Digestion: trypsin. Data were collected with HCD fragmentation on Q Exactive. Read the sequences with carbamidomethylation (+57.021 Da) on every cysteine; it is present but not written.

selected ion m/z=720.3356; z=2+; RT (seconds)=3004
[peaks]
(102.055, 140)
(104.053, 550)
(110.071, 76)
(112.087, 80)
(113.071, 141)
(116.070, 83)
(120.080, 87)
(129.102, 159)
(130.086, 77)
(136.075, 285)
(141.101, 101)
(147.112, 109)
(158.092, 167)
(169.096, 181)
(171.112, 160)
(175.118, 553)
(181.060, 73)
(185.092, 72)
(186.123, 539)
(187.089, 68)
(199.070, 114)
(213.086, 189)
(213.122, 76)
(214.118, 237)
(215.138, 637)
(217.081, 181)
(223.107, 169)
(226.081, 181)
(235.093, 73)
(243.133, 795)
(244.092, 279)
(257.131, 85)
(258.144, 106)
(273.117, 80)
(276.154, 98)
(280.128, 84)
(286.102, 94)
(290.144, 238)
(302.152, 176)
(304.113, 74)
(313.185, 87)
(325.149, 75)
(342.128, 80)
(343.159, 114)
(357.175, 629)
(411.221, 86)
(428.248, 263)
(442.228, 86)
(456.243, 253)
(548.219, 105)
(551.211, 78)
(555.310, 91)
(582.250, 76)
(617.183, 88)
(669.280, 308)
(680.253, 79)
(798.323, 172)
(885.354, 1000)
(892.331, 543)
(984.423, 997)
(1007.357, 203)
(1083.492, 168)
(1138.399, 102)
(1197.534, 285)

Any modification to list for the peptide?
Negative.

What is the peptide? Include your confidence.
IENVVSESYEDR
Conf.: 99%
Also possible: none found

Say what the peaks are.
102.055 (E immonium) | 112.087 (R-NH3 immonium) | 136.075 (Y immonium) | 158.092 (y1-NH3) | 175.118 (y1) | 186.123 (int(NV-CO)) | 199.070 (int(SE-H2O)) | 214.118 (int(NV)) | 215.138 (a2) | 217.081 (int(SE)) | 226.081 (int(EN-H2O)) | 243.133 (b2) | 244.092 (int(EN)) | 273.117 (y2-NH3) | 286.102 (int(SES-H2O)) | 290.144 (y2) | 304.113 (int(SES)) | 313.185 (int(NVV)) | 325.149 (int(ENV-H2O)) | 343.159 (int(ENV)) | 357.175 (b3) | 428.248 (a4) | 442.228 (int(ENVV)) | 456.243 (b4) | 555.310 (b5) | 582.250 (y4) | 669.280 (y5) | 798.323 (y6) | 885.354 (y7) | 984.423 (y8) | 1083.492 (y9) | 1197.534 (y10)

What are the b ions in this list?
b2, b3, b4 and b5.

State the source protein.
Laminin related. see also lmb- protein 1, putative (Bma-lam-1, A0A4E9EVT0), residues 100 to 111; number of other genes with the same peptide: 1.

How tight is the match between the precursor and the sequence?
That is an error of -0.7 ppm, since the calculated m/z is 720.3361.